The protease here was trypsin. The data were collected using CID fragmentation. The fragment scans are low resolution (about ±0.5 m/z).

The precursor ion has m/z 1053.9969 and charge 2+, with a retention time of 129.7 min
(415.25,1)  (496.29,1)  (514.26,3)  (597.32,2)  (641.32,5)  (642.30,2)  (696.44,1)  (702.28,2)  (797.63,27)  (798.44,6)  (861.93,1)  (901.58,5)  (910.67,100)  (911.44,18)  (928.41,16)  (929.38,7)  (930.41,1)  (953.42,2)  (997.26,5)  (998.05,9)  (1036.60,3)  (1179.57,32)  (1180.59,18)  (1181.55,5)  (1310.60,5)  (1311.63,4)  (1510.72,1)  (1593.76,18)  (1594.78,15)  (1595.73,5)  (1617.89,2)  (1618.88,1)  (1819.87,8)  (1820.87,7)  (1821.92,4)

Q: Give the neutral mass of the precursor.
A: Neutral mass: 2105.979 Da; formula: (m/z − 1.00728) × 2.

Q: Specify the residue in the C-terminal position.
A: K, that is, lysine.

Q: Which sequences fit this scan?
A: IC(pam)PEPWMPESGLVTDSFK 90%

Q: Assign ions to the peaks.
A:
b4: 514.26
y5: 597.32
y6: 696.44
y14^2: 797.63
y16-H2O^2: 901.58
y16^2: 910.67
b7: 928.41
b7 13C: 929.38
y9: 953.42
y11: 1179.57
y11 13C: 1180.59
y12: 1310.60
y12 13C: 1311.63
b13: 1510.72
y14: 1593.76
y14 13C: 1594.78
y16: 1819.87
y16 13C: 1820.87

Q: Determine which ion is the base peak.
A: The annotation at m/z 910.67 is y16^2, which stands for the last 16 residues (PEPWMPESGLVTDSFK), charge 2+.

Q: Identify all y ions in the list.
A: y5, y6, y9, y11, y12, y14 and y16.

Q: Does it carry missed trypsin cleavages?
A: No.

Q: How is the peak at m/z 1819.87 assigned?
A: Peak at m/z 1819.87, assigned y16: the last 16 residues (PEPWMPESGLVTDSFK), charge 1+.